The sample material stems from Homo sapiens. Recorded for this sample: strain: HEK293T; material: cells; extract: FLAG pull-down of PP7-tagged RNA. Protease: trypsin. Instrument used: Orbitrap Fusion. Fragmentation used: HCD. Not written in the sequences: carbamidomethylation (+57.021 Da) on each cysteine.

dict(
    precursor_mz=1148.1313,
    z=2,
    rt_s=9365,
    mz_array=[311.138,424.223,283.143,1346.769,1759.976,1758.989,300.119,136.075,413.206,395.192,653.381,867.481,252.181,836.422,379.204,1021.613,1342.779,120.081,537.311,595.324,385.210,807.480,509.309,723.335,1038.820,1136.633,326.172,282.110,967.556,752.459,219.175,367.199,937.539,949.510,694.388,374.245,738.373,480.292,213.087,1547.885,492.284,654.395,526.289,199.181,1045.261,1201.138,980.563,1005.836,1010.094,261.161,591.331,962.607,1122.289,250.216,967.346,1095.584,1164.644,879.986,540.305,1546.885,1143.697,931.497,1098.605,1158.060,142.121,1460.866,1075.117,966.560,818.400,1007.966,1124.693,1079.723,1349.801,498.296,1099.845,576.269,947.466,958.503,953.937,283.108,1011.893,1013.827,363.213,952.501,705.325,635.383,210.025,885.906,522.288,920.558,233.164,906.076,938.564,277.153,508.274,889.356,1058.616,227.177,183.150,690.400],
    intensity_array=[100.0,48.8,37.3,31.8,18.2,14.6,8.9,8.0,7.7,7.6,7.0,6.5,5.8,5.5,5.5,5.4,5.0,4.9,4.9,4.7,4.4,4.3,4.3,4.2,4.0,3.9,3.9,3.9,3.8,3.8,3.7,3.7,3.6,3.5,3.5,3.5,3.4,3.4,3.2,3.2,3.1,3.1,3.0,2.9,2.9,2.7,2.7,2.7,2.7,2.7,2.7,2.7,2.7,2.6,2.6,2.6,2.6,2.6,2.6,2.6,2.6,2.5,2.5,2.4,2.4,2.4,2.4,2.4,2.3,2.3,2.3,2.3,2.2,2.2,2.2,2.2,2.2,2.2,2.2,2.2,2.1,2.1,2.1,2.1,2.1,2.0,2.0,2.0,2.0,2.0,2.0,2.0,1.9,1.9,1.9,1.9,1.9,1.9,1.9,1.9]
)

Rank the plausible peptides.
YFILPDSLPLDTLLVDVEPK(+8) (confidence 0.99)

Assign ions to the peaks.
120.081 (imm F) | 136.075 (imm Y) | 199.181 (internal IL-CO) | 213.087 (internal PD) | 227.177 (internal IL) | 233.164 (internal FI-CO) | 252.181 (y2) | 261.161 (internal FI) | 282.110 (internal PDS-H2O) | 283.143 (a2) | 300.119 (internal PDS) | 311.138 (b2) | 326.172 (internal LPD) | 363.213 (y3-H2O) | 374.245 (internal FIL) | 413.206 (internal LPDS) | 424.223 (b3) | 480.292 (y4) | 537.311 (b4) | 540.305 (internal PLDTL) | 595.324 (y5) | 694.388 (y6) | 807.480 (y7) | 836.422 (b7) | 879.986 (y16++) | 920.558 (y8) | 931.497 (b8-H2O) | 949.510 (b8) | 1021.613 (y9) | 1136.633 (y10) | 1346.769 (y12) | 1546.885 (y14) | 1547.885 (y14 isotope) | 1758.989 (y16)